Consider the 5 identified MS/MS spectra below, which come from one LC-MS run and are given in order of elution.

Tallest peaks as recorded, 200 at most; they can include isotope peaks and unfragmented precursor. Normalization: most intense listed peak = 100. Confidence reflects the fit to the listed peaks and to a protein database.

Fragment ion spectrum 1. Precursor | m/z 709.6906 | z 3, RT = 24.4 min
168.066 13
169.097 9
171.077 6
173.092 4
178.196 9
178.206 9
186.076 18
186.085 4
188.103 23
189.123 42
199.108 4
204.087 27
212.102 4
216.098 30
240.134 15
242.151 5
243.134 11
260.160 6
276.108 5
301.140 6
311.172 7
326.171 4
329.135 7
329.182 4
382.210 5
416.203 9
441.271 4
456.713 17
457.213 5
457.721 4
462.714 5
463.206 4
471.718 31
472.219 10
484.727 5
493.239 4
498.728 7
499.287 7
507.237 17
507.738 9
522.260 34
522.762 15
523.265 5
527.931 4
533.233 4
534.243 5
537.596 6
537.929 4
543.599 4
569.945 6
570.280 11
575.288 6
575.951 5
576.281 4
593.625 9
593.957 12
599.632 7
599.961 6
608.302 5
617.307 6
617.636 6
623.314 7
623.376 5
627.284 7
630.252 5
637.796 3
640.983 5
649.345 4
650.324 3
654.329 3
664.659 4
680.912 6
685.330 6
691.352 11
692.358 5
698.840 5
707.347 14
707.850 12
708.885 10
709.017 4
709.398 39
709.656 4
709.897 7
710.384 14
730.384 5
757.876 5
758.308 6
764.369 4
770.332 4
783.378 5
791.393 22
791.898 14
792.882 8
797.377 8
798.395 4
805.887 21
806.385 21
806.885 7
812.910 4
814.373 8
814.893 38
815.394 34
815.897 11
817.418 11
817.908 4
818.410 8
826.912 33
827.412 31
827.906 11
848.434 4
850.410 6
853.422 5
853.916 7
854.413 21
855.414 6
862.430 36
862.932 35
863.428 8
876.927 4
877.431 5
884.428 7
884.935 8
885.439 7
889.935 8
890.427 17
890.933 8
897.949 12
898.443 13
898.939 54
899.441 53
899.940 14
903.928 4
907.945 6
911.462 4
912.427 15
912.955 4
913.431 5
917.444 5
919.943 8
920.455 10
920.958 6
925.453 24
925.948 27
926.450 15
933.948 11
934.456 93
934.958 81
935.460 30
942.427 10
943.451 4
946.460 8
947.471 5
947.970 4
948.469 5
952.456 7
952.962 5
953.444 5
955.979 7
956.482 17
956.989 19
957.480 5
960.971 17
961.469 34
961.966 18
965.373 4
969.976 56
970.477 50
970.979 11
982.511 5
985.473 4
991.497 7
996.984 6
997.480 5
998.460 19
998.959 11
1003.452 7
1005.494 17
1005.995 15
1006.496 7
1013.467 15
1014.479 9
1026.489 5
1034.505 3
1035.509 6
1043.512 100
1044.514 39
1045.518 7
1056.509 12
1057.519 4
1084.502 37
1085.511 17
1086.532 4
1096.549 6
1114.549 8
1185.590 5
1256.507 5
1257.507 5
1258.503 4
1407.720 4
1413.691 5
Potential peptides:
1. NTPGDRNVKNPNYGTPAAAAV - confident
Formula: C90H143N29O31; Calculated monoisotopic mass: 2126.0505 Da; Protein match: Uncharacterized protein (LOC112279800, A0A2K1L873); Position in protein: 148-168
Matched peaks: 188.103 a2, 189.123 y2, 216.098 b2, 240.134 internal PAA, 260.160 y3, 311.172 internal PAAA, 382.210 internal PAAAA, 499.287 y6, 533.233 internal PNYGT, 654.329 b12²⁺, 764.369 b14²⁺, 805.887 b15-H2O²⁺, 806.385 b15-H2O²⁺ iso1, 806.885 b15-H2O²⁺ iso2, 814.893 b15²⁺, 815.394 b15²⁺ iso1, 815.897 b15²⁺ iso2, 854.413 b8, 855.414 b8 iso1, 889.935 b17-H2O²⁺, 890.427 b17-NH3²⁺, 890.933 b17-NH3²⁺ iso1, 898.939 b17²⁺, 899.441 b17²⁺ iso1, 899.940 b17²⁺ iso2, 917.444 y10-NH3, 925.453 b18-H2O²⁺, 925.948 b18-H2O²⁺ iso1, 926.450 b18-H2O²⁺ iso2, 934.456 y10, 935.460 y10 iso1, 956.482 y19²⁺, 956.989 y19²⁺ iso1, 960.971 b19-H2O²⁺, 961.469 b19-NH3²⁺, 961.966 b19-NH3²⁺ iso1, 969.976 b19²⁺, 970.477 b19²⁺ iso1, 970.979 b19²⁺ iso2, 982.511 b9, 996.984 b20-NH3²⁺, 997.480 b20-NH3²⁺ iso1, 1005.494 b20²⁺, 1005.995 b20²⁺ iso1, 1006.496 b20²⁺ iso2, 1096.549 b10
Probably co-isolated: ALGRGDDEQAAPESGRNAAEL, 3+, precursor 709.67. Ions: 242.151 b3, 685.330 b7, 730.384 y7, 814.373 b8, 817.418 y8, 942.427 b9, 946.460 y9, 1013.467 b10, 1043.512 y10, 1084.502 b11, 1114.549 y11, 1185.590 y12

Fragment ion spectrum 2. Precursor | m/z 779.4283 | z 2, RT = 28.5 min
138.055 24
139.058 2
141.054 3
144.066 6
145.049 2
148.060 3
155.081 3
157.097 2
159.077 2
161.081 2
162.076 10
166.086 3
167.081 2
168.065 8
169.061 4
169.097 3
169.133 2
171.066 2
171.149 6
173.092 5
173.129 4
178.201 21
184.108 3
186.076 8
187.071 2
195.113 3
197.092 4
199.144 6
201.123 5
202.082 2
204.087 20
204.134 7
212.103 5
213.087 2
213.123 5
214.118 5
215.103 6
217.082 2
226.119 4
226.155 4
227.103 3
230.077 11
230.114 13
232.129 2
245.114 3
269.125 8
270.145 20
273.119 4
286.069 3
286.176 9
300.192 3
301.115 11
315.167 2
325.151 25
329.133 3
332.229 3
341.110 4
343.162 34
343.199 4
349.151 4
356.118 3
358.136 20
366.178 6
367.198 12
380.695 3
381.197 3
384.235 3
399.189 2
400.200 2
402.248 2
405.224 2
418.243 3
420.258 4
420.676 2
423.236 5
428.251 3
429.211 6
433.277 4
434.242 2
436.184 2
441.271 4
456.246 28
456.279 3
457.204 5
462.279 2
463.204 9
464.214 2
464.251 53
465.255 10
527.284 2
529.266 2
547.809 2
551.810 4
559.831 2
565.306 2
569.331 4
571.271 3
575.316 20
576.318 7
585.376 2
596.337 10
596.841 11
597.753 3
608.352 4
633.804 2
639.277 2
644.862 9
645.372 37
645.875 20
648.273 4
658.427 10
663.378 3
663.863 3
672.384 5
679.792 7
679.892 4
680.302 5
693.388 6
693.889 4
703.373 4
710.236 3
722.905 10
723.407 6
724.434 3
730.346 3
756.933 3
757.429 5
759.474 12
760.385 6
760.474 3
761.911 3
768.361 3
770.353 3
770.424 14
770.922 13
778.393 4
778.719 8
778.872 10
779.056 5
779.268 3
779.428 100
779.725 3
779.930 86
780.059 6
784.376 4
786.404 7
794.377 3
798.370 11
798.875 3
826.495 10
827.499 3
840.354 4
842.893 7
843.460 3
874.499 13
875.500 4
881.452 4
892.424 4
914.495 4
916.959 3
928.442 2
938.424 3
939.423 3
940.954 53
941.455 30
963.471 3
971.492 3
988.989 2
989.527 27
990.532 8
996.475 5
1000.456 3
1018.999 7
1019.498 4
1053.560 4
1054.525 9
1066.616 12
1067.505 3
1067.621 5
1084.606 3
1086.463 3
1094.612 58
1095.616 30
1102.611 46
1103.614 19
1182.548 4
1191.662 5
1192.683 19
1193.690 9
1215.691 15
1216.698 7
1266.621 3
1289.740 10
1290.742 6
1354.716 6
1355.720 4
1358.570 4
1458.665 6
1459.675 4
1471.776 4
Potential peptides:
1. [Acetyl]-ATQIIDDTPKTKGK - confident
Formula: C67H116N18O24; Calculated monoisotopic mass: 1556.8410 Da; Protein match: Photosystem II reaction center protein H (psbH, Q6YXN1); Position in protein: 2-15
Matched peaks: 197.092 b2-H2O, 204.134 y2, 215.103 b2, 315.167 a3, 325.151 b3-H2O, 332.229 y3, 343.162 b3, 343.199 internal TQI, 428.251 a4, 433.277 y4, 456.246 b4, 456.279 internal TQII, 551.810 y10²⁺, 569.331 b5, 608.352 y11²⁺, 658.427 y6, 663.378 y12-H2O²⁺, 663.863 y12-NH3²⁺, 672.384 y12²⁺, 722.905 y13²⁺, 723.407 y13²⁺ iso1, 759.474 y7, 760.474 y7 iso1, 770.424 precursor-H2O²⁺, 770.922 precursor-H2O²⁺ iso1, 779.428 precursor²⁺, 779.930 precursor²⁺ iso1, 874.499 y8, 875.500 y8 iso1, 989.527 y9, 990.532 y9 iso1, 1084.606 y10-H2O, 1102.611 y10, 1103.614 y10 iso1, 1215.691 y11, 1216.698 y11 iso1, 1354.716 b12, 1355.720 b12 iso1

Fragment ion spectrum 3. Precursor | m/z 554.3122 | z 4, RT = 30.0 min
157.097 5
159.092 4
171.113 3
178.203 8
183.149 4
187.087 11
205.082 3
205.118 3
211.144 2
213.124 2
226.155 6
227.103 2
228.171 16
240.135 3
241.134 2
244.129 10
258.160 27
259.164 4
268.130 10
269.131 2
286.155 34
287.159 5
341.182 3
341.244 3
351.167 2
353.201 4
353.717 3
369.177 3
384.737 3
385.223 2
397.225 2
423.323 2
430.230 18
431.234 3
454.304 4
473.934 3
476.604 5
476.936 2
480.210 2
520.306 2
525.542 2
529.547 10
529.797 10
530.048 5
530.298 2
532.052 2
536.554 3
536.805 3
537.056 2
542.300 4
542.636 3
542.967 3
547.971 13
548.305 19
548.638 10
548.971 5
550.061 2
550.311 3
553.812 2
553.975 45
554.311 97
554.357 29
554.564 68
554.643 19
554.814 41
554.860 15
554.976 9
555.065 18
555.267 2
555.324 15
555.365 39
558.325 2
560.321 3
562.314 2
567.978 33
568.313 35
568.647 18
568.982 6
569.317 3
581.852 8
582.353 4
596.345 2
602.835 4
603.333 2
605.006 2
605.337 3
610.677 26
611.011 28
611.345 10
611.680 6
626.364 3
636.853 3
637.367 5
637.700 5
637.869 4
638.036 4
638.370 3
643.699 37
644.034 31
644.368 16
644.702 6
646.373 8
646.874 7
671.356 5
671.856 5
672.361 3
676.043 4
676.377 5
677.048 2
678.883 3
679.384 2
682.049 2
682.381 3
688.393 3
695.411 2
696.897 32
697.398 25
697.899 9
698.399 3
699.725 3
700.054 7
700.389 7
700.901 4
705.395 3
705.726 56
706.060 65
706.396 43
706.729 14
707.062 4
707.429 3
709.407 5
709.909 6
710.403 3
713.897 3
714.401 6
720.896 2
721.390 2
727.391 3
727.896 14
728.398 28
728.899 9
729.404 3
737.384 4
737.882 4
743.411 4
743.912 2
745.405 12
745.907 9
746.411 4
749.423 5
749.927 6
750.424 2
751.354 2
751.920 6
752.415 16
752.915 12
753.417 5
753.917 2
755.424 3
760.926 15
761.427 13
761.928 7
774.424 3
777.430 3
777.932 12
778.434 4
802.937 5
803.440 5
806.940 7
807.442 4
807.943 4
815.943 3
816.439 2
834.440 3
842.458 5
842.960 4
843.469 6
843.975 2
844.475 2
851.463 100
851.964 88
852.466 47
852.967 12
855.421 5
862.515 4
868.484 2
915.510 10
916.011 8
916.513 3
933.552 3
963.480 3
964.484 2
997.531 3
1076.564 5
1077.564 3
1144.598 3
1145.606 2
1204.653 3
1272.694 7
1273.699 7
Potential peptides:
1. VWVKPGGASKKLEEFKPKDA - confident
Formula: C103H164N26O28; Calculated monoisotopic mass: 2213.2208 Da; Protein match: Cysteine proteinase inhibitor (LOC112286861, A9TIJ2); Position in protein: 76-95
Matched peaks: 159.092 imm. W, 205.082 y2, 226.155 internal KP, 228.171 internal VK, 244.129 internal KD, 258.160 a2, 259.164 a2 iso1, 286.155 b2, 287.159 b2 iso1, 341.182 internal PKD, 353.201 y6²⁺, 385.223 b3, 430.230 y4, 431.234 y4 iso1, 473.934 y12³⁺, 529.547 y19⁴⁺, 529.797 y19⁴⁺ iso1, 530.048 y19⁴⁺ iso2, 530.298 y19⁴⁺ iso3, 550.061 precursor-NH3⁴⁺, 550.311 precursor-NH3⁴⁺ iso1, 554.311 precursor⁴⁺, 554.564 precursor⁴⁺ iso1, 554.814 precursor⁴⁺ iso2, 555.065 precursor⁴⁺ iso3, 558.325 y5, 567.978 y16³⁺, 568.313 y16³⁺ iso1, 568.647 y16³⁺ iso2, 568.982 y16³⁺ iso3, 602.835 y10²⁺, 603.333 y10²⁺ iso1, 610.677 y17³⁺, 611.011 y17³⁺ iso1, 611.345 y17³⁺ iso2, 611.680 y17³⁺ iso3, 643.699 y18³⁺, 644.034 y18³⁺ iso1, 644.368 y18³⁺ iso2, 644.702 y18³⁺ iso3, 705.395 y6, 705.726 y19³⁺, 706.060 y19³⁺ iso1, 706.396 y19³⁺ iso2, 706.729 y19³⁺ iso3, 755.424 b14²⁺, 774.424 y14²⁺, 802.937 y15²⁺, 803.440 y15²⁺ iso1, 834.440 y7, 842.458 y16-H2O²⁺, 842.960 y16-H2O²⁺ iso1, 843.469 y16-H2O²⁺ iso2, 843.975 y16-H2O²⁺ iso3, 851.463 y16²⁺, 851.964 y16²⁺ iso1, 852.466 y16²⁺ iso2, 852.967 y16²⁺ iso3, 915.510 y17²⁺, 916.011 y17²⁺ iso1, 916.513 y17²⁺ iso2, 963.480 y8, 964.484 y8 iso1, 1076.564 y9, 1077.564 y9 iso1, 1204.653 y10

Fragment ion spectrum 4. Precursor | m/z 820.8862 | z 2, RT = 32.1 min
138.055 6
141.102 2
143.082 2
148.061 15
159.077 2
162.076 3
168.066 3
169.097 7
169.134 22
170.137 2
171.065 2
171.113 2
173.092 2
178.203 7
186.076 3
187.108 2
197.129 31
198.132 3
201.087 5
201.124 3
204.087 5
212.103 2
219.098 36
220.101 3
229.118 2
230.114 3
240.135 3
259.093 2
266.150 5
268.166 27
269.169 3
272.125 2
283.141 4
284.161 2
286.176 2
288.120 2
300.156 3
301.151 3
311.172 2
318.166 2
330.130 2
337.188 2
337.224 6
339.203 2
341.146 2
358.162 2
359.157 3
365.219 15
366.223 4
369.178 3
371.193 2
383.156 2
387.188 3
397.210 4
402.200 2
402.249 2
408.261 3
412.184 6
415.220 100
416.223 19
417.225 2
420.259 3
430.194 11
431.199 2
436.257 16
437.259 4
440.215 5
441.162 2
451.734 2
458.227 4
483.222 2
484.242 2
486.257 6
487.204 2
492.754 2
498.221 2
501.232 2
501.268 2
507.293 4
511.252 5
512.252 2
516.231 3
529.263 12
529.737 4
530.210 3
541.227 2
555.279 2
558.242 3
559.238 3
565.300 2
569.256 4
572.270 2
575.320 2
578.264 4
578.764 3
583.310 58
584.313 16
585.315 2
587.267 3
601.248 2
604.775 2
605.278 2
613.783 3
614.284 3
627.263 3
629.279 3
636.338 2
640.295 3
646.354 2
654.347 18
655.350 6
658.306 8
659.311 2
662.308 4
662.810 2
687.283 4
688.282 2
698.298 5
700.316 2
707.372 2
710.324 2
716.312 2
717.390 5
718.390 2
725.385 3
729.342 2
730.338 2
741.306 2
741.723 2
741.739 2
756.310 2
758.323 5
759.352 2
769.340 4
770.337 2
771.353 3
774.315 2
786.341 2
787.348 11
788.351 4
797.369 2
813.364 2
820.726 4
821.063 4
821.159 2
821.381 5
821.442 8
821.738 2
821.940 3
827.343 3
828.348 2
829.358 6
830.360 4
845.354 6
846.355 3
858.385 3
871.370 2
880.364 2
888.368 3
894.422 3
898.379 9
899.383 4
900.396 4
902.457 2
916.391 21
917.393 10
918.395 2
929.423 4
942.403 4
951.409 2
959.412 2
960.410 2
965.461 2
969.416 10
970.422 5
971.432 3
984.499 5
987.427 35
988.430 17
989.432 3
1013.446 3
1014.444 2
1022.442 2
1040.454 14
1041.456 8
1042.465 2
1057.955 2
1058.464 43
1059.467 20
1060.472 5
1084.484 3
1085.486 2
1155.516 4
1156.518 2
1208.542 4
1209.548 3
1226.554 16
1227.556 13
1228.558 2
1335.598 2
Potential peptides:
1. AASAEVEEEAAPAPVAE - confident
Formula: C69H109N17O29; Calculated monoisotopic mass: 1639.7577 Da
Matched peaks: 141.102 internal AP-CO, 143.082 b2, 148.061 y1, 159.077 internal AS, 169.097 internal AP, 169.134 internal PV-CO, 170.137 internal PV-CO iso1, 171.113 internal VA, 197.129 internal PV, 198.132 internal PV iso1, 201.087 y2-H2O, 201.124 internal EV-CO, 212.103 b3-H2O, 219.098 y2, 220.101 y2 iso1, 229.118 internal EV, 230.114 b3, 240.135 internal AAP, 259.093 internal EE, 266.150 internal PAP, 268.166 internal APV, 269.169 internal APV iso1, 272.125 internal EAA, 283.141 b4-H2O, 288.120 internal SAE, 300.156 y3-H2O, 301.151 b4, 311.172 internal AAPA, 318.166 y3, 330.130 internal EEA, 337.188 internal APAP, 339.203 internal APVA, 358.162 internal EVE, 359.157 internal ASAE, 365.219 internal PAPV, 366.223 internal PAPV iso1, 369.178 internal EAAP, 387.188 internal SAEV, 397.210 y4-H2O, 402.200 a5, 412.184 b5-H2O, 415.220 y4, 416.223 y4 iso1, 417.225 y4 iso2, 430.194 b5, 431.199 b5 iso1, 436.257 internal PAPVA, 437.259 internal PAPVA iso1, 486.257 y5, 487.204 internal EVEE, 501.268 a6, 511.252 b6-H2O, 512.252 b6-H2O iso1, 529.263 b6, 565.300 y6-H2O, 583.310 y6, 584.313 y6 iso1, 585.315 y6 iso2, 636.338 y7-H2O, 640.295 b7-H2O, 654.347 y7, 655.350 y7 iso1, 658.306 b7, 659.311 b7 iso1, 707.372 y8-H2O, 725.385 y8, 759.352 a8, 769.340 b8-H2O, 770.337 b8-H2O iso1, 787.348 b8, 788.351 b8 iso1, 898.379 b9-H2O, 899.383 b9-H2O iso1, 916.391 b9, 917.393 b9 iso1, 918.395 b9 iso2, 965.461 y10-H2O, 969.416 b10-H2O, 970.422 b10-H2O iso1, 971.432 b10-H2O iso2, 987.427 b10, 988.430 b10 iso1, 989.432 b10 iso2, 1040.454 b11-H2O, 1041.456 b11-H2O iso1, 1042.465 b11-H2O iso2, 1058.464 b11, 1059.467 b11 iso1, 1060.472 b11 iso2, 1155.516 b12, 1156.518 b12 iso1, 1208.542 b13-H2O, 1209.548 b13-H2O iso1, 1226.554 b13, 1227.556 b13 iso1, 1228.558 b13 iso2

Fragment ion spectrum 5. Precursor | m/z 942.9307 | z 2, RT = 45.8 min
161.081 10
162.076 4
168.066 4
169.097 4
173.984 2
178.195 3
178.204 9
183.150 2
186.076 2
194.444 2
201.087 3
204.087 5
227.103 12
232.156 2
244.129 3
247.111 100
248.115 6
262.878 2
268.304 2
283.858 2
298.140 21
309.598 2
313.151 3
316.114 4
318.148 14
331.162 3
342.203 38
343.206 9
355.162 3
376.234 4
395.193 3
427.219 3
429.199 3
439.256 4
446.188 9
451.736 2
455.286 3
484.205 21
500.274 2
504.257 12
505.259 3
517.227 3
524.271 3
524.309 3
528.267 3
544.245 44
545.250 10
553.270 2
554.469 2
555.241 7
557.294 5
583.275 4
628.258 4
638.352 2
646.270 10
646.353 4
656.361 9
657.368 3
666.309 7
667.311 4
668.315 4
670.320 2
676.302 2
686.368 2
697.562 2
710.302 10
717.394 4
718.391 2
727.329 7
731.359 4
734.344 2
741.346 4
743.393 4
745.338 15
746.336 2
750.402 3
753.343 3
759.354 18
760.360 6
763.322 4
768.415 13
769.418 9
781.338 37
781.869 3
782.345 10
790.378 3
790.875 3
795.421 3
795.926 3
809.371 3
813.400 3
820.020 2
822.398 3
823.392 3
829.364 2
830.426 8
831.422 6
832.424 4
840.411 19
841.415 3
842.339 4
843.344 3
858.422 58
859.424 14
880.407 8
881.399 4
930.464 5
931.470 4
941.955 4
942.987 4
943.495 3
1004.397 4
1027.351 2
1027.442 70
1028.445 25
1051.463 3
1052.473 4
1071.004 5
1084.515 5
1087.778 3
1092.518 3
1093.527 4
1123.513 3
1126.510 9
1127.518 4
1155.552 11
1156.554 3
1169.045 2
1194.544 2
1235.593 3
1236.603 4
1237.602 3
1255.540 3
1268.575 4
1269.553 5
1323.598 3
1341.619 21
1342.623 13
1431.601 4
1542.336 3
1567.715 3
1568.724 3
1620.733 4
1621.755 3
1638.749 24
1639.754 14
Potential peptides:
1. DSKDAEIVPEAGEPEAPM - confident
Formula: C79H125N19O32S; Calculated monoisotopic mass: 1883.8459 Da; Protein match: Uncharacterized protein (LOC112274277, A0A2K1IR35); Position in protein: 3006-3023
Matched peaks: 169.097 internal AP, 201.087 internal AE, 227.103 internal PE, 244.129 internal KD, 247.111 y2, 248.115 y2 iso1, 298.140 internal PEA, 313.151 b3-H2O, 316.114 internal DAE, 318.148 y3, 331.162 b3, 342.203 internal EIV, 343.206 internal EIV iso1, 355.162 internal PEAG, 395.193 internal PEAP, 429.199 internal DAEI, 439.256 internal EIVP, 446.188 b4, 484.205 internal PEAGE, 517.227 b5, 544.245 y5, 545.250 y5 iso1, 628.258 b6-H2O, 646.270 b6, 731.359 a7, 741.346 b7-H2O, 759.354 b7, 760.360 b7 iso1, 830.426 a8, 831.422 a8 iso1, 832.424 a8 iso2, 840.411 b8-H2O, 841.415 b8-H2O iso1, 858.422 b8, 859.424 b8 iso1, 1027.442 y10, 1028.445 y10 iso1, 1084.515 b10, 1126.510 y11, 1127.518 y11 iso1, 1155.552 b11, 1156.554 b11 iso1, 1323.598 b13-H2O, 1341.619 b13, 1342.623 b13 iso1, 1567.715 b15, 1568.724 b15 iso1, 1620.733 b16-H2O, 1638.749 b16, 1639.754 b16 iso1

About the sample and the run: Sample species: Physcomitrium patens. Peptidomic mass spectrometry of the moss Physcomitrella patens was used to validate translation of small open reading frames predicted in long non-coding RNAs. Sample details: material: gametophore; extract: endogenous peptides. Protease digestion: not performed. Tandem mass spectra were obtained on Q Exactive HF by means of HCD fragmentation.